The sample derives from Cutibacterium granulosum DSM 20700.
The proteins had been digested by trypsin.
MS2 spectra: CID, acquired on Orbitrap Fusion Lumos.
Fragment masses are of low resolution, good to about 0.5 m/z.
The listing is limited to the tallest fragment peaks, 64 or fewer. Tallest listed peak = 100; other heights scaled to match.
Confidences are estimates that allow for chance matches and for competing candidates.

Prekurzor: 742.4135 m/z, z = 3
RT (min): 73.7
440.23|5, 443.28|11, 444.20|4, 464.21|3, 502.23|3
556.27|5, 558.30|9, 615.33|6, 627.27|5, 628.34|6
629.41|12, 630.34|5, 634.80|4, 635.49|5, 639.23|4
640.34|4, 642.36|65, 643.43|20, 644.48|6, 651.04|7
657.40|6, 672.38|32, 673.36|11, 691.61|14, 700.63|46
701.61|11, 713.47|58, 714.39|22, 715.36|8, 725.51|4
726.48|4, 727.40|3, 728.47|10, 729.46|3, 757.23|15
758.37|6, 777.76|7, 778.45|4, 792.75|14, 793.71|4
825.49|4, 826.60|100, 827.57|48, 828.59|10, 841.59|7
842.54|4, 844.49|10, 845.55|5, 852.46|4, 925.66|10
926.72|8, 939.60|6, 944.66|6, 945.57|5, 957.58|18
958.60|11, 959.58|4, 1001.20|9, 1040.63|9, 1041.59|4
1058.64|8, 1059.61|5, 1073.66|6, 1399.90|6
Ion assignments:
| m/z | ion |
|---|---|
| 642.36 | y6 |
| 713.47 | y7 +A |
| 826.60 | y8 +I |
| 925.66 | y9 +V |
| 777.76 | y16++ |
| 672.38 | b6 |
| 844.49 | b8 +AT |
| 957.58 | b9 +L |
| 1058.64 | b10 +T |
| 558.30 | b11++ +G |
| 651.04 | b13++ +GQ |
| 1399.90 | b14 +V |
| 700.63 | b14++ |
| 757.23 | b15++ +I |
| 792.75 | b16++ +A |
| 725.51 | b7-H2O |
| 726.48 | b7-NH3 |
| 939.60 | b9-H2O |
| 691.61 | y14++ or b14-H2O++ |
| 643.43 | y6 iso1 |
| 673.36 | b6 iso1 |
| 714.39 | y7 iso1 |
| 827.57 | y8 iso1 |
| 845.55 | b8 iso1 |
| 958.60 | b9 iso1 |
| 1059.61 | b10 iso1 |
Sequence: AMLQDIATLTGGQVIAPEVGLK
How sure: good, 90%
Molecular formula: C98H169N25O31S
Theoretical neutral mass: 2224.2137 Da
Error: +2.2 ppm
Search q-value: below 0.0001
Residues whose order the peaks leave open: A1-I6, A7-T8, G12-Q13, P17-K22